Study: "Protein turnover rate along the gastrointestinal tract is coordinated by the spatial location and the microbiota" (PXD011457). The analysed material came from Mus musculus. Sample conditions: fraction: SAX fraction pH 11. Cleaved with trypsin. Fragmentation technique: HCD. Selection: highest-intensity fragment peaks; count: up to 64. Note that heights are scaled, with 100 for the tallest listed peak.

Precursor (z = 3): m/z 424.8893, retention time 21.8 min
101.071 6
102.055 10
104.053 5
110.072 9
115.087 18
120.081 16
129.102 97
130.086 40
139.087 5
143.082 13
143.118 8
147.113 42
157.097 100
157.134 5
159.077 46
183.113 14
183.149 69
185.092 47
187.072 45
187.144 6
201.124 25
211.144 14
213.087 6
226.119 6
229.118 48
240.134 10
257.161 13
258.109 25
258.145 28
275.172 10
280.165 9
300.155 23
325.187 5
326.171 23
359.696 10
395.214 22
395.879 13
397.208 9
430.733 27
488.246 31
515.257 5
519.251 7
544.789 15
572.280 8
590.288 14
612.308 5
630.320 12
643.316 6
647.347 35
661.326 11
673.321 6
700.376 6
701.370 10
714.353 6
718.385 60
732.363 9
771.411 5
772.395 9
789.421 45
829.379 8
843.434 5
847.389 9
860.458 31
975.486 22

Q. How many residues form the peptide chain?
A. 12 residues long.

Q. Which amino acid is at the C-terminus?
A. Lysine (K).

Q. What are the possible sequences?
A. SPLDAAASREQK
Estimated confidence: very strong

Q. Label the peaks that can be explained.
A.
m/z 157.097: a2+
m/z 129.102: y1-H2O+
m/z 183.149: int(PL-CO)
m/z 718.385: y6+
m/z 229.118: int(LD)
m/z 185.092: b2+
m/z 159.077: int(AS)
m/z 789.421: y7+
m/z 187.072: int(DA)
m/z 147.113: y1+
m/z 130.086: y1-NH3+
m/z 647.347: y5+
m/z 860.458: y8+
m/z 488.246: y9++
m/z 258.145: y2-NH3+
m/z 430.733: y8++
m/z 258.109: int(EQ)
m/z 201.124: int(LD-CO)
m/z 300.155: int(LDA)
m/z 326.171: int(PLD)
m/z 395.214: y7++
m/z 975.486: y9+
m/z 115.087: int(AA-CO)
m/z 544.789: y10++
m/z 211.144: int(PL)
m/z 395.879: y11+++
m/z 257.161: y2-H2O+
m/z 143.082: int(AA)
m/z 630.320: y5-NH3+
m/z 102.055: immonium E
m/z 359.696: y6++
m/z 275.172: y2+
m/z 280.165: b3-H2O+
m/z 397.208: int(PLDA)
m/z 772.395: y7-NH3+
m/z 700.376: y6-H2O+
m/z 101.071: immonium Q
m/z 843.434: y8-NH3+
m/z 771.411: y7-H2O+